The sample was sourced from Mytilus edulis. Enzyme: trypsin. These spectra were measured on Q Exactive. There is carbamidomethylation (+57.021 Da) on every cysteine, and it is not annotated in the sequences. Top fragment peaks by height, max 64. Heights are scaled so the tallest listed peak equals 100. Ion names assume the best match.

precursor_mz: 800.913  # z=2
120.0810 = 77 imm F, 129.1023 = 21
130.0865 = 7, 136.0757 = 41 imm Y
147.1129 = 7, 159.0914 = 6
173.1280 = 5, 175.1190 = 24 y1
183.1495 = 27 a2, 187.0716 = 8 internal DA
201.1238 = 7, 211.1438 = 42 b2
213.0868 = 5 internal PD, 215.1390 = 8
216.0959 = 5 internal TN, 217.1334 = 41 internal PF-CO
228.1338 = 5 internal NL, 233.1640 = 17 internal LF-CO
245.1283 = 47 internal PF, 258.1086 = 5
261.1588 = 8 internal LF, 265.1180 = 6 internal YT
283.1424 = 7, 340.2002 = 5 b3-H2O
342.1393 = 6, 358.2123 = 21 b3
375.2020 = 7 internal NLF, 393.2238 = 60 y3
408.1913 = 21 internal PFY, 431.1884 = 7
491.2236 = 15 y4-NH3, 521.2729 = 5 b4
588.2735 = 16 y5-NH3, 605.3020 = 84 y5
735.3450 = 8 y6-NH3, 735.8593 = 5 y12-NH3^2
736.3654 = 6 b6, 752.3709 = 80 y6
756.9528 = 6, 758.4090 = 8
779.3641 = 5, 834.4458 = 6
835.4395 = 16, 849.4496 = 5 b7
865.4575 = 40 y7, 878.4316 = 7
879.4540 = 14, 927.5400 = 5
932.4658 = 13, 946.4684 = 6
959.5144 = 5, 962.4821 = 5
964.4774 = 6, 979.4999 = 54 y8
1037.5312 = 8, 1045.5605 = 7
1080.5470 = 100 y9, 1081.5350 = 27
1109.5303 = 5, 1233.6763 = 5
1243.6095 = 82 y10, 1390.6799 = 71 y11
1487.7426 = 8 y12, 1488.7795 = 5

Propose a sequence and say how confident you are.
LPFYTNLFPDAFR
Probability correct: 99%

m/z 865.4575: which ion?
m/z 865.4575 is labelled y7, which refers to the last 7 residues (LFPDAFR), charge 1+.